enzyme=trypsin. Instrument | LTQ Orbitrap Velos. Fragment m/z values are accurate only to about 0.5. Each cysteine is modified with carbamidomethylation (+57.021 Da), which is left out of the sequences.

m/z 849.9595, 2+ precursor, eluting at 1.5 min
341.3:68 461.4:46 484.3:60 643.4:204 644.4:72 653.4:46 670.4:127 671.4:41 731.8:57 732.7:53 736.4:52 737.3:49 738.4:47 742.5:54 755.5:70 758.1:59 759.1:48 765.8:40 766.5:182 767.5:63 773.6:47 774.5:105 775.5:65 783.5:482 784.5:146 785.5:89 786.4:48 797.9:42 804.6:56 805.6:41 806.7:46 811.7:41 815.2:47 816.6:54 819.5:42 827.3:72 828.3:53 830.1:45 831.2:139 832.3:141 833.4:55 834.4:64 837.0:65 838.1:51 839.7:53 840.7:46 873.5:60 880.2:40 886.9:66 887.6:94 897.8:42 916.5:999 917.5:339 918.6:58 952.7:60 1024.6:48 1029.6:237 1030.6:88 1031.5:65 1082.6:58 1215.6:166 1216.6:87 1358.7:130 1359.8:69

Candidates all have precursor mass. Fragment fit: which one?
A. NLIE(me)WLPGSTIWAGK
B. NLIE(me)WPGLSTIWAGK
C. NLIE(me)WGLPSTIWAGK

A

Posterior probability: 0.90
Annotation: 341.3 (b3+) | 461.4 (y4+) | 484.3 (b4+) | 653.4 (b5-NH3+) | 670.4 (b5+) | 671.4 (b5+ M+1) | 736.4 (y13++) | 755.5 (a6+) | 766.5 (b6-NH3+) | 767.5 (b6-NH3+ M+1) | 783.5 (b6+) | 784.5 (b6+ M+1) | 819.5 (y8+) | 916.5 (y9+) | 917.5 (y9+ M+1) | 1024.6 (b9+) | 1029.6 (y10+) | 1030.6 (y10+ M+1) | 1215.6 (y11+) | 1216.6 (y11+ M+1) | 1358.7 (y12+) | 1359.8 (y12+ M+1)